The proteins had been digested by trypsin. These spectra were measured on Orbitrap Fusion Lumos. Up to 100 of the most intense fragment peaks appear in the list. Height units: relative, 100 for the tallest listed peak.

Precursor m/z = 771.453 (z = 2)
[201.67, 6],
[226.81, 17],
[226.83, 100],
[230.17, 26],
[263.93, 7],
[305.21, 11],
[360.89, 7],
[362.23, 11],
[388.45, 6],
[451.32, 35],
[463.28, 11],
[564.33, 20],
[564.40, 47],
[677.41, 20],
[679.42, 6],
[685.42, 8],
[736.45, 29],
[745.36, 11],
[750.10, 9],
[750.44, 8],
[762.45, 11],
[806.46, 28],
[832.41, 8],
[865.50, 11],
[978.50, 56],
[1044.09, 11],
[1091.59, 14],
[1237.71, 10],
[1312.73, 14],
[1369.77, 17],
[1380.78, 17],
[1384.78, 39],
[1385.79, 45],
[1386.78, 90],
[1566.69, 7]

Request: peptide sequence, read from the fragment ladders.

The precursor at m/z 771.453, charge 2+, has a neutral mass of 1540.891 Da.

y ions: C-terminus first, starting mass water plus a proton (19.018):
y1 451.32: +432.30 = K(+304.21)
y2 564.40: +113.08 = L/I
y4 736.45: +172.05 = perhaps D + G (order unknown)
y5 865.50: +129.05 = maybe E
Remaining mass between the last y ion and MH+: 676.40 = residues left unassigned

Reading from the N-terminal end, the b series starts at a proton (1.007):
b1 362.23: +361.22 = G with the terminal +304.21
b2 463.28: +101.05 = T
b3 564.33: +101.05 = T
b4 677.41: +113.08 = L/I
b5 806.46: +129.05 = maybe E
b7 978.50: +172.04 = perhaps D + G (order unknown)
b8 1091.59: +113.09 = L/I
The gap from the last b ion to the whole peptide (MH+, less water) is 432.30, which corresponds to K(+304.21)

Putting the steps together: [+304.2071]-GTTL<129.05><172.04>LK[+304.2071]. This is not a full sequence. Mass does not tell L from I, so L stands for either.

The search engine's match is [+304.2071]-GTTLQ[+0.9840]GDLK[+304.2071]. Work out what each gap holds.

The gap of 129.05 is Q[+0.9840], calculated 129.043.
The gap of 172.04 is GD, calculated 172.048.
Peptide mass: 1540.896 Da (calculated).

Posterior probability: 99%
Ion assignments: 978.50 = b7; 564.40 = y2; 451.32 = y1; 736.45 = y4; 806.46 = b5; 677.41 = b4; 564.33 = b3; 1091.59 = b8; 362.23 = b1; 463.28 = b2; 305.21 = intact tag; 865.50 = y5; 762.45 = precursor-H2O++